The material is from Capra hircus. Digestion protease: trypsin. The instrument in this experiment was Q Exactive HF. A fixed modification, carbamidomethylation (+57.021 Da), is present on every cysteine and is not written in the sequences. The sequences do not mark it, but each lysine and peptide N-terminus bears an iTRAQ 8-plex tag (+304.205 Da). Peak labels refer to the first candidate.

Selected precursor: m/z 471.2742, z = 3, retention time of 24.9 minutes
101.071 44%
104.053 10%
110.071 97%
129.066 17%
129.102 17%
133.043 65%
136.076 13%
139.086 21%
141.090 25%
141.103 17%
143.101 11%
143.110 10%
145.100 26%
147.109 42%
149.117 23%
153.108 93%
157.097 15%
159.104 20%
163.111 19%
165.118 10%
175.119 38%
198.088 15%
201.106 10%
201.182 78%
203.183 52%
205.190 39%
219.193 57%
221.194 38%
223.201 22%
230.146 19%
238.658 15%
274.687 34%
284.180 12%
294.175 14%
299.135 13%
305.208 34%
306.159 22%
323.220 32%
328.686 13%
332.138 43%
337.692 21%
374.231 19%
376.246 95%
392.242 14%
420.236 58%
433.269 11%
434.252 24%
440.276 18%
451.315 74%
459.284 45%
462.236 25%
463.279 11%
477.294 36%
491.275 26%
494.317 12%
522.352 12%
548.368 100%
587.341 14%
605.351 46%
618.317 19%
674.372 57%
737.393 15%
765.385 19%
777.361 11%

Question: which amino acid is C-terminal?
K, lysine.

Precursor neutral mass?
Evaluating 3 × (m/z − 1.00728) gives 1410.801 Da.

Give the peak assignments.
451.315 y1 +K, 548.368 y2 +P, 274.687 y2²⁺, 376.246 b1 +A, 477.294 b2 +T, 605.351 b3 +Q, 765.385 b4 +C, 459.284 b2-H2O, 587.341 b3-H2O, 101.071 immonium Q, 133.043 immonium C(cam), 305.208 intact tag

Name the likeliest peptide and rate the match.
ATQCVPK (99%)